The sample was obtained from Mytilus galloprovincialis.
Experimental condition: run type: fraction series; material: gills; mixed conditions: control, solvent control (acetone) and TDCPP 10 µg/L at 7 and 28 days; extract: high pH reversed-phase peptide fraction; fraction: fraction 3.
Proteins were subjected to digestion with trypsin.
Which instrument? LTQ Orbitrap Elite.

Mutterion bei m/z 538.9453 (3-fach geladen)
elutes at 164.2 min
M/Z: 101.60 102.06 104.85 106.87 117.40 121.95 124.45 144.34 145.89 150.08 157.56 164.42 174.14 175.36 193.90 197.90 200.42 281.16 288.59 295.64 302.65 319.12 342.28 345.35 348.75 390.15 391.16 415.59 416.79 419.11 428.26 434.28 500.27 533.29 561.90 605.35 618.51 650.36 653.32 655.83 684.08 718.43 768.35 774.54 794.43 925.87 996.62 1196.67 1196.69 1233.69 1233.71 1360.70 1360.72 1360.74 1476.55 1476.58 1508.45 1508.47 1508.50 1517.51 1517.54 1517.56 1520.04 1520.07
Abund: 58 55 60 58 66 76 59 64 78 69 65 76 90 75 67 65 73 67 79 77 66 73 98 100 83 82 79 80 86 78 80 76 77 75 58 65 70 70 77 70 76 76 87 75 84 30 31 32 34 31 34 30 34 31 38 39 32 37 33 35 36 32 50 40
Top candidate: (+229.16)-VFELEDYDSLR
ID confidence: fairly high
Modifications: a TMT 6/10/11-plex tag on the N-terminus
Chemical formula: C70[13C]4H112N15[15N]O24
Monoisotopic mass: 1613.8140 Da
Share of listed intensity explained: 9%
Bonds covered: 4 of 10
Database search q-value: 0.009
Observed mass: 1613.814 Da
Order not shown by the fragments: V1-E3, Y7-R11
Peak annotations:
ion	m/z
y5	653.32
y6	768.35
b3	605.35
b4	718.43
imm E	102.06